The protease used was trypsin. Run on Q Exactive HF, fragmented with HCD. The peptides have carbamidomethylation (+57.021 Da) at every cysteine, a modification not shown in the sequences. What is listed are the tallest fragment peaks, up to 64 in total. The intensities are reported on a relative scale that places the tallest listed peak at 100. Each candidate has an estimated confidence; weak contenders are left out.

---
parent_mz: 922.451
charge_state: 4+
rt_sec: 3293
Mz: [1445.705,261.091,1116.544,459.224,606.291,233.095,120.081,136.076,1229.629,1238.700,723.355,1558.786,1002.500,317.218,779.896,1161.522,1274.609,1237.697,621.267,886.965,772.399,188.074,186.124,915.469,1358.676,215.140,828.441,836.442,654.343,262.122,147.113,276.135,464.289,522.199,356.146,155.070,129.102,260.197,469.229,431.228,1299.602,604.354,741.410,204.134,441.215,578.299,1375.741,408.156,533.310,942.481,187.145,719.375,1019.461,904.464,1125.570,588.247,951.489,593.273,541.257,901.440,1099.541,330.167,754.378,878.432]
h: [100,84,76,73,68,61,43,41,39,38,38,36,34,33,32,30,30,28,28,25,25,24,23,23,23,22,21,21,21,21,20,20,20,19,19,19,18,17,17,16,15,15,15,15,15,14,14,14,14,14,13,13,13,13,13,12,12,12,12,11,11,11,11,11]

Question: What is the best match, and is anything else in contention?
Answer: MEFNVGKPEEIYSDFQTLISEINSSSHACILK
Assignment confidence: 0.99
Other candidates: none found

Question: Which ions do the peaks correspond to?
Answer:
* 120.081 = immonium F
* 129.102 = y1-H2O
* 136.076 = immonium Y
* 147.113 = y1
* 186.124 = GK internal
* 187.145 = y3^2
* 215.140 = TL internal
* 233.095 = a2
* 260.197 = y2
* 261.091 = b2
* 276.135 = FQ internal
* 330.167 = ISE internal
* 356.146 = PEE internal
* 408.156 = b3
* 469.229 = PEEI internal
* 522.199 = b4
* 533.310 = y4
* 593.273 = a5
* 604.354 = y5
* 621.267 = b5
* 723.355 = y13^2
* 741.410 = y6
* 779.896 = y14^2
* 828.441 = y7
* 836.442 = y15^2
* 886.965 = y16^2
* 915.469 = y8
* 942.481 = y17-NH3^2
* 1002.500 = y9
* 1116.544 = y10
* 1125.570 = y20^2
* 1161.522 = b10
* 1229.629 = y11
* 1274.609 = b11
* 1358.676 = y12
* 1445.705 = y13
* 1558.786 = y14

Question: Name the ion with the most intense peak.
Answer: The peak at m/z 1445.705 is y13: the last 13 residues (SEINSSSHACILK), charge 1+.